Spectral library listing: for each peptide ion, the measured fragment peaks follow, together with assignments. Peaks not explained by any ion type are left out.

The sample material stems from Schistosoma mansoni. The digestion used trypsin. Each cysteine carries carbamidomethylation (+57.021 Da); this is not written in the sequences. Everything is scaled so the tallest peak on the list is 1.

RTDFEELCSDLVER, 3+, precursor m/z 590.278
133.043 = 0.160 (imm. C(cam))
175.119 = 0.166 (y1)
287.136 = 0.037 (y2-17)
304.161 = 0.073 (y2)
316.150 = 0.020 (SDL internal)
363.097 = 0.032 (CSD internal)
373.183 = 0.179 (b3)
403.230 = 0.144 (y3)
476.181 = 0.021 (LCSD internal)
516.314 = 0.338 (y4)
520.251 = 0.212 (b4)
621.300 = 0.026 (a5)
631.341 = 0.212 (y5)
649.293 = 0.388 (b5)
718.373 = 0.593 (y6)
750.342 = 0.252 (a6)
778.337 = 1.000 (b6)
860.395 = 0.024 (y7-18)
863.428 = 0.107 (a7)
873.412 = 0.020 (b7-18)
878.405 = 0.558 (y7)
891.419 = 0.230 (b7)
991.482 = 0.072 (y8)
1253.508 = 0.053 (b10)
Posterior probability: 99%

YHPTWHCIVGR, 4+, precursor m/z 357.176
110.072 = 0.698 (imm. H)
133.043 = 0.157 (imm. C(cam))
136.076 = 0.445 (imm. Y)
158.092 = 0.181 (y1-17)
175.119 = 0.253 (y1)
215.114 = 0.146 (y2-17)
232.140 = 1.000 (y2)
235.120 = 0.081 (HP internal)
273.135 = 0.160 (a2)
298.098 = 0.043 (HC internal)
301.129 = 0.828 (b2)
324.147 = 0.056 (WH internal)
331.209 = 0.321 (y3)
522.248 = 0.082 (HPTW internal)
604.326 = 0.150 (y5)
822.372 = 0.049 (b6)
Posterior probability: 99%

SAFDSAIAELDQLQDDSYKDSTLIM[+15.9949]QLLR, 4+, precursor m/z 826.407
235.106 = 0.053 (FD-28 internal)
242.149 = 0.096 (QL internal)
244.093 = 0.337 (DQ internal)
256.092 = 0.193 (DSA-18 internal)
263.102 = 0.171 (FD internal)
274.103 = 0.171 (DSA internal)
288.203 = 0.265 (y2)
314.171 = 0.161 (IAE internal)
332.125 = 0.059 (FDS-18 internal)
350.134 = 0.086 (FDS internal)
357.177 = 0.313 (LDQ internal)
387.188 = 0.082 (DSAI internal)
401.286 = 0.238 (y3)
403.160 = 0.086 (b4-18)
421.171 = 0.345 (b4)
508.206 = 0.074 (b5)
529.344 = 0.426 (y4)
561.230 = 0.344 (b6-18)
579.240 = 0.473 (b6)
612.382 = 0.675 (y5-64)
674.312 = 0.176 (b7-18)
676.380 = 1.000 (y5)
692.323 = 0.209 (b7)
725.467 = 0.531 (y6-64)
763.359 = 0.053 (b8)
789.465 = 0.640 (y6)
838.545 = 0.121 (y7-64)
874.388 = 0.109 (b9-18)
892.403 = 0.327 (b9)
902.542 = 0.242 (y7)
939.595 = 0.142 (y8-64)
1003.594 = 0.178 (y8)
1026.624 = 0.334 (y9-64)
1090.626 = 0.278 (y9)
1141.651 = 0.409 (y10-64)
1205.651 = 0.570 (y10)
1269.753 = 0.238 (y11-64)
1333.745 = 0.183 (y11)
1924.929 = 0.207 (y16-17)
Posterior probability: 95%